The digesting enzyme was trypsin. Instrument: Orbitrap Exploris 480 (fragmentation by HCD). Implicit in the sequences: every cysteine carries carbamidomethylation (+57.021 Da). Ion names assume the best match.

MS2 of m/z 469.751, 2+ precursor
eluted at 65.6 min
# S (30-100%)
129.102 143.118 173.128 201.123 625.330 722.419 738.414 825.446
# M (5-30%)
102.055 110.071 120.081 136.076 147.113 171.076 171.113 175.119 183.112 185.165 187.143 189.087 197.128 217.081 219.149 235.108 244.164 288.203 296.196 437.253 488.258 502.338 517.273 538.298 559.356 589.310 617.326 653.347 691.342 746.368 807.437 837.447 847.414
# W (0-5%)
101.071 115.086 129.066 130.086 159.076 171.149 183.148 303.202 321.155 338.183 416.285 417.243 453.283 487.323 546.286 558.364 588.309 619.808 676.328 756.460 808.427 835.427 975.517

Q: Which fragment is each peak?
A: 175.119 = y_1+ +R, 288.203 = y_2+ +L, 502.338 = y_4+ +TI, 559.356 = y_5+ +G, 722.419 = y_6+ +Y, 837.447 = y_7+ +D, 217.081 = b_2+ +TD, 746.368 = b_7-H2O+, 189.087 = a_2+, 136.076 = imm Y

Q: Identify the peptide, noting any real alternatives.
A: TDYGTILR
ID confidence: very high, 99%
Probable co-eluting peptide: ISISTVYR [z=2] - 201.123 = b_2+, 338.183 = y_2+, 437.253 = y_3+, 538.298 = y_4+, 625.330 = y_5+, 738.414 = y_6+, 825.446 = y_7+